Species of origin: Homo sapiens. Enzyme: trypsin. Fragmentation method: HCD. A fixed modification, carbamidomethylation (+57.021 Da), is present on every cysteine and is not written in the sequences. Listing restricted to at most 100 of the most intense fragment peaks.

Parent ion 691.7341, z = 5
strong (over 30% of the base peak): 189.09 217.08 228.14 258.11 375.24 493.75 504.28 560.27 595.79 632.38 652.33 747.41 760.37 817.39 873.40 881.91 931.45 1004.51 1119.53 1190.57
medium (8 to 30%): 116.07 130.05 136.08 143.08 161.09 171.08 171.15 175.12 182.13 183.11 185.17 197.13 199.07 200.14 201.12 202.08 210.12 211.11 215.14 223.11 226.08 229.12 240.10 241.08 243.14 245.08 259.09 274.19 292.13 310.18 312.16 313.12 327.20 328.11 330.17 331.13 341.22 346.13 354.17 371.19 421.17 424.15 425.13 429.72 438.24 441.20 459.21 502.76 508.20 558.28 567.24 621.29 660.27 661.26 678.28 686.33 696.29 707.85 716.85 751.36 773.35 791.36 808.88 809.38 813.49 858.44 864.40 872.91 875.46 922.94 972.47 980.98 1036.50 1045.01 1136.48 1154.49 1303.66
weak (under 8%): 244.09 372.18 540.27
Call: STSYQELSEELVQVVENSELADEQDKETVR
Probability: 99%
Modified residues: none
Chemical formula: C144H232N38O60
Calculated monoisotopic mass: 3453.6271 Da
Matched intensity: 87%
Cleavages seen: 23 of 29
From protein: Proton-activated chloride channel (PACC1, Q9H813)
Observed mass: 3453.634 Da
Assignments:
imm. Y	136.08
a2	161.09
b2-18	171.08
y1	175.12
int LS-18	183.11
b2	189.09
int SE-18	199.07
int VQ-28	200.14
int LS	201.12
int NS	202.08
int VE-18	211.11
int EL-28	215.14
int SE	217.08
int EN-18	226.08
int VQ	228.14
int VE	229.12
int EE-18	241.08
int EL	243.14
int EN	244.09
int DE	245.08
b3-18	258.11
int EE	259.09
y2	274.19
int YQ	292.13
int ELS-18	312.16
int ENS-18	313.12
int VQV	327.20
int SEE-18	328.11
int ELS	330.17
int ENS	331.13
int LVQ	341.22
int SEE	346.13
int EEL-18	354.17
int QEL	371.19
int EEL	372.18
y3	375.24
b4-18	421.17
y7-17^2	429.72
y7^2	438.24
int ELSE	459.21
y8-18^2	493.75
y8^2	502.76
y4	504.28
int SYQE	508.20
y9^2	560.27
b5	567.24
y10^2	595.79
y5	632.38
y11^2	652.33
b6-18	678.28
b6	696.29
y12-18^2	707.85
y12^2	716.85
y6	747.41
y13^2	760.37
b7-18	791.36
y14-17^2	808.88
b7	809.38
y14^2	817.39
y7-17	858.44
y15-18^2	872.91
y15-17^2	873.40
y7	875.46
y15^2	881.91
y16-17^2	922.94
y16^2	931.45
y17-17^2	972.47
y17^2	980.98
y8	1004.51
y18-17^2	1036.50
y18^2	1045.01
y9	1119.53
b10-18	1136.48
b10	1154.49
y10	1190.57
y11	1303.66